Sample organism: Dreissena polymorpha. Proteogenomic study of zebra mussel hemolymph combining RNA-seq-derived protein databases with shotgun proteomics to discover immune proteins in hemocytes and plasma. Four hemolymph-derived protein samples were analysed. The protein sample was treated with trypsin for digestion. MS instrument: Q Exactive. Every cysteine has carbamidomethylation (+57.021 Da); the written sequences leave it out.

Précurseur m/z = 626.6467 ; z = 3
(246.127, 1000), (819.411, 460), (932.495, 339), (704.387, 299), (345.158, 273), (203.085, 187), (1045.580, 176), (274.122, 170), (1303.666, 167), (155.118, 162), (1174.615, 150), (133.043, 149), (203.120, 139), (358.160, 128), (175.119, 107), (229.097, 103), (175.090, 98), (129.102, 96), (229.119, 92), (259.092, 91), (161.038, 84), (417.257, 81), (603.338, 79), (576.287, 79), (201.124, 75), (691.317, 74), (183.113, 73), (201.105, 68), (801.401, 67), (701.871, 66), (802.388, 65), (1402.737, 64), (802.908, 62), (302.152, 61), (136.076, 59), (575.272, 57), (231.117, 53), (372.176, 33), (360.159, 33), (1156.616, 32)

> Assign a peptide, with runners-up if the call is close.
* CLAMVEELIDTWNRK 99%

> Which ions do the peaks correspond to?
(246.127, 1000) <a2>, (819.411, 460) <y6>, (932.495, 339) <y7>, (704.387, 299) <y5>, (345.158, 273) <b3>, (203.085, 187) <AM internal>, (1045.580, 176) <y8>, (274.122, 170) <b2>, (1303.666, 167) <y10>, (155.118, 162) <unknown>, (1174.615, 150) <y9>, (133.043, 149) <a1>, (203.120, 139) <MV-CO internal>, (358.160, 128) <VEE internal>, (175.119, 107) <unknown>, (229.097, 103) <unknown>, (175.090, 98) <AM-CO internal>, (129.102, 96) <y1-H2O>, (229.119, 92) <VE internal>, (259.092, 91) <EE internal>, (161.038, 84) <unknown>, (417.257, 81) <y3>, (603.338, 79) <y4>, (576.287, 79) <unknown>, (201.124, 75) <VE-CO internal>, (691.317, 74) <unknown>, (183.113, 73) <unknown>, (201.105, 68) <unknown>, (801.401, 67) <y6-H2O>, (701.871, 66) <y11^2>, (802.388, 65) <y6-NH3>, (1402.737, 64) <y11>, (802.908, 62) <y13^2>, (302.152, 61) <AMV internal>, (136.076, 59) <unknown>, (575.272, 57) <b5>, (231.117, 53) <MV internal>, (372.176, 33) <EEL internal>, (360.159, 33) <MVE internal>, (1156.616, 32) <y9-H2O>

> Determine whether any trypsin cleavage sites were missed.
No cut occurred after R14, so the count is 1.